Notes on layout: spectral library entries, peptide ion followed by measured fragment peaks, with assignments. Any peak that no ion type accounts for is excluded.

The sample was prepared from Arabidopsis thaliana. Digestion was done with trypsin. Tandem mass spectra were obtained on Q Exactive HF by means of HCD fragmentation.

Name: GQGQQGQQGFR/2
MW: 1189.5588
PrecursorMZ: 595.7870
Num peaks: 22
84.045 29 Q-NH3 immonium
101.071 20 Q immonium
112.088 6 R-NH3 immonium
120.081 11 F immonium
158.093 11 a_2
169.061 46 b_2-NH3
175.120 30 y_1
186.087 68 b_2
225.099 5 b_3-H2O
226.082 5 b_3-NH3
243.110 7 b_3
354.141 11 b_4-NH3
379.210 28 y_3
490.242 28 y_4-NH3
507.268 25 y_4
635.325 7 y_5
675.323 6 y_6-NH3
692.349 100 y_6
803.380 27 y_7-NH3
820.406 51 y_7
988.462 4 y_9-NH3
1005.487 50 y_9
Confidence: 0.99